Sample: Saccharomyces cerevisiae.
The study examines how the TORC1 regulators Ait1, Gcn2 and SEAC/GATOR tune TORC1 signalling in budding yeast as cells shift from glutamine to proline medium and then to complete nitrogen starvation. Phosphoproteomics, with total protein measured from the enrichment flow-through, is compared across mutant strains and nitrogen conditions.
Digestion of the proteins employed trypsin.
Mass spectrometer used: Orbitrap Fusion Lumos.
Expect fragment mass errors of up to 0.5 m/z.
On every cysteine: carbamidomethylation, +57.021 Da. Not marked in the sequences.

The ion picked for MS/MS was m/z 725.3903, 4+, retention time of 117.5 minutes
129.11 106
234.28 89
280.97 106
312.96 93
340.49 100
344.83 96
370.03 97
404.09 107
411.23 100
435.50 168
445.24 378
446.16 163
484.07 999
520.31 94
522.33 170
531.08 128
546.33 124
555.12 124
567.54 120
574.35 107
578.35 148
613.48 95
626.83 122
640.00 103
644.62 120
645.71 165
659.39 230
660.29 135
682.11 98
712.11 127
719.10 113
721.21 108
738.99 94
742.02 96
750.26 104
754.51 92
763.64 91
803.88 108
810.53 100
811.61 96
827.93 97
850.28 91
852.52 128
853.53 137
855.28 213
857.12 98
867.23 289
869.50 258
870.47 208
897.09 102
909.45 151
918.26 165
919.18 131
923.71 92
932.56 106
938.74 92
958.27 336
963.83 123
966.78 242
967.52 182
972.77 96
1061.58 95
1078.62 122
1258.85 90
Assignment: KDS[Phospho]PSFLPGQQRPTIISPPILTPGGSK
Reliability: fairly high
Lower-ranked matches: KDSPS[Phospho]FLPGQQRPTIISPPILTPGGSK (very low)
Modified residues: phosphorylation on S3 | Error: +9.3 ppm | Explained intensity: 41% | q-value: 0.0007 | Protein match: CRE-binding bZIP protein SKO1 (SKO1, Q02100) | Residues: 92-118 | Organism: Saccharomyces cerevisiae | Measured neutral mass: 2897.532 Da
Annotated peaks (top candidate):
129.11 y1-H2O
234.28 y2
411.23 b3
435.50 y9(2+)
445.24 y5
484.07 y10(2+)
520.31 b10-H3PO4(2+)
546.33 y6
659.39 y7
682.11 y14-H2O(2+) or y20(3+)
721.21 parent-H2O(4+)
810.53 b14(2+)
852.52 y9-NH3
855.28 b7
867.23 b15(2+)
869.50 y9
923.71 b16(2+)
958.27 b17-H2O(2+)